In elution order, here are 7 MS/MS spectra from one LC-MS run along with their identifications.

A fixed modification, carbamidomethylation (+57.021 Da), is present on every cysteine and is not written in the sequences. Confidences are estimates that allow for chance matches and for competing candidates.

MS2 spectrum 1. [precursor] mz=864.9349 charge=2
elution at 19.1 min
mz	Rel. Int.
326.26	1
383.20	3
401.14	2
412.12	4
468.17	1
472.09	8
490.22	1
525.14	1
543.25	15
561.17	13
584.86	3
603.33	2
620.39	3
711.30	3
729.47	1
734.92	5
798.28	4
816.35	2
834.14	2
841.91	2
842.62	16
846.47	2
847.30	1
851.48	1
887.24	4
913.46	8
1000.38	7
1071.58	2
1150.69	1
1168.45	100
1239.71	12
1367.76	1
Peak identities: [(401.14, "b4-H2O"), (472.09, "b5-H2O"), (490.22, "b5"), (543.25, "b6-H2O"), (561.17, "b6"), (584.86, "y14^2"), (603.33, "y7"), (620.39, "y15^2"), (711.30, "b8-H2O"), (734.92, "y18^2"), (798.28, "b9-H2O"), (816.35, "b9"), (842.62, "y10"), (887.24, "b10"), (913.46, "y11"), (1000.38, "y12"), (1168.45, "y14"), (1239.71, "y15")]
Sequence: EMTGAAPASAPAASAAGAVK (confidence 90%)

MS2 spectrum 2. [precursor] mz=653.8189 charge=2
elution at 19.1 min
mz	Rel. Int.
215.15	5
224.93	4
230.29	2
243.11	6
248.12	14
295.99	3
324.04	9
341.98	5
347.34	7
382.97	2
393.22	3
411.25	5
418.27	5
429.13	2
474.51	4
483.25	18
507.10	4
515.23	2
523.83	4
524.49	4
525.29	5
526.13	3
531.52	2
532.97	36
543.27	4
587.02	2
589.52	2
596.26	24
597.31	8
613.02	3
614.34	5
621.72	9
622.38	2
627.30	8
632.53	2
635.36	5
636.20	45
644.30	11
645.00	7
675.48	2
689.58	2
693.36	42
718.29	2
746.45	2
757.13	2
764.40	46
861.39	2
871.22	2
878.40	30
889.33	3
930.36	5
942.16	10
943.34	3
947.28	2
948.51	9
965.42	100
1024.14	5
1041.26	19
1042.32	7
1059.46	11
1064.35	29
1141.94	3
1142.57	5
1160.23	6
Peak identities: [(215.15, "a2"), (243.11, "b2"), (248.12, "y2"), (324.04, "b3-H2O"), (411.25, "b4-H2O"), (418.27, "y4"), (429.13, "b4"), (483.25, "y9^2"), (525.29, "b5-H2O"), (532.97, "y10^2 or y5"), (543.27, "b5"), (589.52, "y11^2"), (596.26, "b6-H2O"), (614.34, "b6"), (693.36, "y6"), (764.40, "y7"), (871.22, "b8-H2O"), (878.40, "y8"), (889.33, "b8"), (948.51, "y9-NH3"), (965.42, "y9"), (1041.26, "b10-H2O"), (1059.46, "b10"), (1064.35, "y10"), (1142.57, "b11-H2O")]
Sequence: ELVSNACDAVTK (confidence 99%)

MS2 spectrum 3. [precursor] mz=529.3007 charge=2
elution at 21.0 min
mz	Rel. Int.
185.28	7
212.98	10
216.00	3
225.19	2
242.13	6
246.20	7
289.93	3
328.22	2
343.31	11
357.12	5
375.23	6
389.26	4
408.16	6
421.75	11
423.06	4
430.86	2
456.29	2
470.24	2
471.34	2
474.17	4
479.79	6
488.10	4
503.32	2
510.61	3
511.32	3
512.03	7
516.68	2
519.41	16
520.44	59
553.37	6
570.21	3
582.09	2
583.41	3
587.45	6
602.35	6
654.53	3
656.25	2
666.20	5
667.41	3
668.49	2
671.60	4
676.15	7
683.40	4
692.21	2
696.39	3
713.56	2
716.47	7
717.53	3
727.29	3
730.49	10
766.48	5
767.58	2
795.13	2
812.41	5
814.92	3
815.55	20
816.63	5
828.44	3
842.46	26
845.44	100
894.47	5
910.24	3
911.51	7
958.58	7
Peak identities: [(212.98, "b2"), (246.20, "y2"), (328.22, "b3"), (375.23, "y3"), (456.29, "b4"), (520.44, "precursor-H2O^2"), (553.37, "b5-NH3"), (570.21, "b5"), (602.35, "y5"), (683.40, "b6"), (730.49, "y6"), (812.41, "b7"), (828.44, "y7-NH3"), (845.44, "y7"), (894.47, "b8-NH3"), (911.51, "b8"), (958.58, "y8")]
Sequence: VLDQNLEVK (confidence 99%)

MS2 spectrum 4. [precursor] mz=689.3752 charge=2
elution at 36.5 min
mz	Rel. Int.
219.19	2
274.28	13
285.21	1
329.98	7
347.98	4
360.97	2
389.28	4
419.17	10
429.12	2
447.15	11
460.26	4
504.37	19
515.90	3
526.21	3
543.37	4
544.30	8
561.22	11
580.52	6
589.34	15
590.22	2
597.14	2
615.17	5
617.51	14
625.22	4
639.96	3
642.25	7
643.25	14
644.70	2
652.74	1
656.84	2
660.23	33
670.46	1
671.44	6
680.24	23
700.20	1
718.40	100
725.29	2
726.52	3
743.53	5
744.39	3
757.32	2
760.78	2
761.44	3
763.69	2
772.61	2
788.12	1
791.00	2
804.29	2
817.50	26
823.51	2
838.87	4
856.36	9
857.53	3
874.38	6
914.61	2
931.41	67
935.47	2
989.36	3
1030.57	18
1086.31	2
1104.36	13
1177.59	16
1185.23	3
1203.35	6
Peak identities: [(274.28, "y2"), (329.98, "b3-H2O"), (347.98, "b3"), (389.28, "y3"), (419.17, "a4"), (429.12, "b4-H2O"), (447.15, "b4"), (504.37, "y4"), (515.90, "y9^2"), (543.37, "b5-H2O"), (544.30, "b5-NH3"), (561.22, "b5"), (589.34, "y10^2"), (617.51, "y5"), (639.96, "y11^2"), (642.25, "b6-H2O"), (643.25, "b6-NH3"), (660.23, "b6"), (680.24, "precursor-H2O^2"), (718.40, "y6"), (743.53, "b7-H2O"), (761.44, "b7"), (817.50, "y7"), (856.36, "b8-H2O"), (874.38, "b8"), (931.41, "y8"), (989.36, "b9"), (1030.57, "y9"), (1104.36, "b10"), (1177.59, "y10")]
Sequence: VTFVNVTIDDVR (confidence 99%)

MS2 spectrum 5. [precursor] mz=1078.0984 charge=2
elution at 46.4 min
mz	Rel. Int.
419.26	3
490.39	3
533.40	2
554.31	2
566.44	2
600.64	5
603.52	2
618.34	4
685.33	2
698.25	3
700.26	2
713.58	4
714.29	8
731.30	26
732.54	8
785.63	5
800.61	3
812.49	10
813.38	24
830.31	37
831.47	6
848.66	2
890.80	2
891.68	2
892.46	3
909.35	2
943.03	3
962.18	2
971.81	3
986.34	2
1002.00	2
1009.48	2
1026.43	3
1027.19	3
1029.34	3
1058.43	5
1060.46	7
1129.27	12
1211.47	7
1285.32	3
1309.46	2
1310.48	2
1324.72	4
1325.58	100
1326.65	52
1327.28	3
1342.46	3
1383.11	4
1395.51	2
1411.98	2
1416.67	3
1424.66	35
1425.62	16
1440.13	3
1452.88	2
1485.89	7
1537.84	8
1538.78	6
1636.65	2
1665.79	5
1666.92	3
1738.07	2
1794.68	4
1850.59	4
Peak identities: [(685.33, "y7-NH3"), (714.29, "b7-NH3"), (731.30, "b7"), (813.38, "y9-NH3 or b8-NH3"), (830.31, "y9 or b8"), (909.35, "b9-H2O"), (1009.48, "b10-NH3"), (1026.43, "b10"), (1058.43, "y11"), (1211.47, "y13-NH3"), (1325.58, "y14"), (1326.65, "y14 isotope"), (1424.66, "y15"), (1425.62, "y15 isotope"), (1537.84, "y16"), (1538.78, "y16 isotope")]
Sequence: NVFEGAIVPVAIDGAVIANGTK (confidence 99%)

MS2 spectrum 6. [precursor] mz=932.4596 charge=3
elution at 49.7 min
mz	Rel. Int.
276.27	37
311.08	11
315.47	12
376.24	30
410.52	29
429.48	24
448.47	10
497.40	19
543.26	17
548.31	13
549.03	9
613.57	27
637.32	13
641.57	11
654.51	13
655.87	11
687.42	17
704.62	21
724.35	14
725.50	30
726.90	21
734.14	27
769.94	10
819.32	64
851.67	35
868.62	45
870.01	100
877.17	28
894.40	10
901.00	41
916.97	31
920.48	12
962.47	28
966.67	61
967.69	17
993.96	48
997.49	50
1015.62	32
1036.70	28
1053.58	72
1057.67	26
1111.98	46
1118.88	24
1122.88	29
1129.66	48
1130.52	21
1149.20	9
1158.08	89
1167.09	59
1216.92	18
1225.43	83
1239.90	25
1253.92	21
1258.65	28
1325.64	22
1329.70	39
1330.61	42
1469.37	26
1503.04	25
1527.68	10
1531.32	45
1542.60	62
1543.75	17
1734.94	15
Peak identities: [(276.27, "y2"), (410.52, "y7^2"), (448.47, "y4"), (734.14, "b13^2"), (819.32, "y7"), (870.01, "y15^2"), (966.67, "y8"), (967.69, "y8 isotope"), (1053.58, "b18^2"), (1057.67, "b9"), (1129.66, "y9"), (1130.52, "y9 isotope"), (1225.43, "b21^2"), (1253.92, "b11"), (1258.65, "y10"), (1329.70, "y11"), (1542.60, "y13"), (1543.75, "y13 isotope")]
Sequence: LKDELNSEQPVNVAEYFEELTAEK (confidence 90%)

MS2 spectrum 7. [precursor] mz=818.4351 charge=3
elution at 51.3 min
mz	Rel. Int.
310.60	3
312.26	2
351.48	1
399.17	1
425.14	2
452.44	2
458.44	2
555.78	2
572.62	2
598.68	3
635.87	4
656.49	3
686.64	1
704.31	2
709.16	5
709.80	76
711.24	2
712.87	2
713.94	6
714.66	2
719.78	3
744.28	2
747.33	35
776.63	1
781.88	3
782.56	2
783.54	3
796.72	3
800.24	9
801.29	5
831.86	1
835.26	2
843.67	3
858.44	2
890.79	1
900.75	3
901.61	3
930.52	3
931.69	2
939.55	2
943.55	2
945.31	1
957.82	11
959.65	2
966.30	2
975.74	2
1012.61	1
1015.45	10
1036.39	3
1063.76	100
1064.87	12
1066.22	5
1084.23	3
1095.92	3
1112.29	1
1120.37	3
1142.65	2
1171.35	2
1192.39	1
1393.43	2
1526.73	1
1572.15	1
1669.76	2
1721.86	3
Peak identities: [(709.80, "y18^3"), (747.33, "y19^3"), (843.67, "y14^2"), (957.82, "y16^2"), (1015.45, "y17^2"), (1063.76, "y18^2"), (1120.37, "y19^2")]
Sequence: LTIPDIDNFYQEVIAHPNVVR (confidence 90%)

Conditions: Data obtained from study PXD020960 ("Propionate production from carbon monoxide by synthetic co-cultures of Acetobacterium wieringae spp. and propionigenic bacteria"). Species listed for the study: Acetobacterium wieringae and Anaerotignum neopropionicum DSM 3847. Conditions of this sample: strain: Acetobacterium wieringae strain JM + Anaerotignum neopropionicum DSM 3847; material: cell pellet; treatment: carbon monoxide with 20 mM acetate; medium: basal medium with 1 mM formate, 0.1 g/L yeast extract, 20 mM acetate, CO/N2/CO2 (50:30:20) headspace; time: day 15; extract: SDS lysate, in-gel trypsin digest; fraction: gel slice 1. The sample was digested using trypsin. The measurements used LTQ Orbitrap as the mass spectrometer and CID for fragmentation. Fragment m/z values are accurate only to about 0.5.